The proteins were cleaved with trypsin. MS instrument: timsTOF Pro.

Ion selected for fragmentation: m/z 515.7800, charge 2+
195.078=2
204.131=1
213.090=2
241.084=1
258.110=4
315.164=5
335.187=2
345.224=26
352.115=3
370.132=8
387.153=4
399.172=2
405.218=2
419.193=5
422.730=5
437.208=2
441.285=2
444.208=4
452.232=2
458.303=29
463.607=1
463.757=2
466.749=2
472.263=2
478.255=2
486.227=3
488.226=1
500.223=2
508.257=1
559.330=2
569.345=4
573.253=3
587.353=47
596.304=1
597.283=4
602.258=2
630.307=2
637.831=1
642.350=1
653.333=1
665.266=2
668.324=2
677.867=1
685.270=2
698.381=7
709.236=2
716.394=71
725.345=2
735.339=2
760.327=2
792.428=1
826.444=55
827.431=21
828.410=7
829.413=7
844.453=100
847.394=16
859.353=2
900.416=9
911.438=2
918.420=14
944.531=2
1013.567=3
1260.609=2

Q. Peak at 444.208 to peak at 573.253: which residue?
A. A residue mass of 129.043, that of glutamate (E), matches the observed gap of 129.045.

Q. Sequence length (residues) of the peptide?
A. A total of 9 residues.

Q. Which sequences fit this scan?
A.
1. SVQEEIGLR: 0.99

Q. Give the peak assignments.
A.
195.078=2 [none]
204.131=1 [none]
213.090=2 [none]
241.084=1 [none]
258.110=4 [internal QE]
315.164=5 [b3]
335.187=2 [none]
345.224=26 [y3]
352.115=3 [none]
370.132=8 [none]
387.153=4 [internal QEE]
399.172=2 [none]
405.218=2 [none]
419.193=5 [none]
422.730=5 [y7^2+]
437.208=2 [none]
441.285=2 [y4-NH3]
444.208=4 [b4]
452.232=2 [none]
458.303=29 [y4]
463.607=1 [none]
463.757=2 [none]
466.749=2 [none]
472.263=2 [y8^2+]
478.255=2 [none]
486.227=3 [none]
488.226=1 [none]
500.223=2 [none]
508.257=1 [none]
559.330=2 [none]
569.345=4 [y5-H2O]
573.253=3 [b5]
587.353=47 [y5]
596.304=1 [none]
597.283=4 [none]
602.258=2 [none]
630.307=2 [none]
637.831=1 [none]
642.350=1 [none]
653.333=1 [none]
665.266=2 [none]
668.324=2 [b6-H2O]
677.867=1 [none]
685.270=2 [none]
698.381=7 [y6-H2O]
709.236=2 [none]
716.394=71 [y6]
725.345=2 [b7-H2O]
735.339=2 [none]
760.327=2 [none]
792.428=1 [none]
826.444=55 [y7-H2O]
827.431=21 [y7-NH3]
828.410=7 [none]
829.413=7 [none]
844.453=100 [y7]
847.394=16 [none]
859.353=2 [none]
900.416=9 [none]
911.438=2 [none]
918.420=14 [none]
944.531=2 [none]
1013.567=3 [none]
1260.609=2 [none]

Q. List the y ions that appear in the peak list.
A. y3, y4, y5, y6, y7 and y8.

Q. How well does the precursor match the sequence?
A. A theoretical m/z of 515.7800 puts the error at 0.0 ppm.

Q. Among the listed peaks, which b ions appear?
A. b3, b4 and b5.

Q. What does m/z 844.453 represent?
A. Peak at m/z 844.453, assigned y7: the last 7 residues (QEEIGLR), charge 1+.